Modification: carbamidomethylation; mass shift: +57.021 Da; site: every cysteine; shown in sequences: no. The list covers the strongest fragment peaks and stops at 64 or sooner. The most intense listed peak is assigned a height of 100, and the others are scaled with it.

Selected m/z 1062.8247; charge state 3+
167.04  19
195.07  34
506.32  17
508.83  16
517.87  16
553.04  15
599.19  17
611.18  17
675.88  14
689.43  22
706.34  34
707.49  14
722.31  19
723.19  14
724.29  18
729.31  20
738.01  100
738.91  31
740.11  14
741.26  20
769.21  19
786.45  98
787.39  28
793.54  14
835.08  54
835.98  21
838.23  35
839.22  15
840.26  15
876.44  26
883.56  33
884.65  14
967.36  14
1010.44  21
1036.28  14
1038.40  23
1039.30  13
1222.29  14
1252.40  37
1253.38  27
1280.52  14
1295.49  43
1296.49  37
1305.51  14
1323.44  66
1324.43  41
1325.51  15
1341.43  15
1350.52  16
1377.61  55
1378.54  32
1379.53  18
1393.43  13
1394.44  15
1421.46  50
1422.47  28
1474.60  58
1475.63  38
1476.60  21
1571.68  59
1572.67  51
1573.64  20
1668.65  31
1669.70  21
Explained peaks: none made
Best hit: unassigned
Precursor neutral mass: 3185.452 Da

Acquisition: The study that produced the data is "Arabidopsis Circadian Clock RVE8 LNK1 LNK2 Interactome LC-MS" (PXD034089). The analysed material came from Arabidopsis thaliana. The sample: material: seedlings; medium: half-strength Murashige and Skoog agar with 1% sucrose; setting: 12 h light:12 h dark, 22 °C; treatment: RVE8-HFC bait; genotype: RVE8p::RVE8-HFC in rve8-1 mutant; time: ZT9. Acquisition was done on Orbitrap Fusion Lumos. Fragment masses are of low resolution, good to about 0.5 m/z.